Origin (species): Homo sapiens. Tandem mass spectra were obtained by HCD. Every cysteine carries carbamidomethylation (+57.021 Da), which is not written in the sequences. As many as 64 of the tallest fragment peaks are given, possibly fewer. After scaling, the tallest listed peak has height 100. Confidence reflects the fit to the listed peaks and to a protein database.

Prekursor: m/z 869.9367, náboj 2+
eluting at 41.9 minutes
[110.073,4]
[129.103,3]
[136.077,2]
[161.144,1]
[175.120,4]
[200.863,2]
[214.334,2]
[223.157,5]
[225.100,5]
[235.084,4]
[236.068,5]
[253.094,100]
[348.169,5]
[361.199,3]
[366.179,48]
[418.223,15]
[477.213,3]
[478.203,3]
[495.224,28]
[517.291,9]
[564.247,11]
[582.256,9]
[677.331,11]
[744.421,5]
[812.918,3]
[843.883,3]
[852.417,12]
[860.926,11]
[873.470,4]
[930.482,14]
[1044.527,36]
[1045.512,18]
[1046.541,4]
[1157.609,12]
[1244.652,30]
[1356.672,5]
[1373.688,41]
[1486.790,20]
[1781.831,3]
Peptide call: DHIESINGENIVGWR - 0.99
Mods: none
Molecular formula: C75H115N23O25
Theoretical neutral mass: 1737.8434 Da
Error: +8.9 ppm
Explained intensity: 83%
Protein's organism: Homo sapiens
Neutral mass: 1737.859 Da
Residues the ladder does not order: D1-H2, N10-I11
Peak annotations:
ion	m/z
b2	253.094
b3	366.179
y12	1373.688
y9	1044.527
y11	1244.652
b4	495.224
y3	418.223
y8	930.482
y10	1157.609
b6-18	677.331
b5-18	564.247
precursor-18^2+	860.926
b5	582.256
y4	517.291
y12-17	1356.672
b3-18	348.169
a2	225.100
y6	744.421
y1	175.120
imm H	110.073
b2-18	235.084
y7	873.470
y2	361.199
b4-18	477.213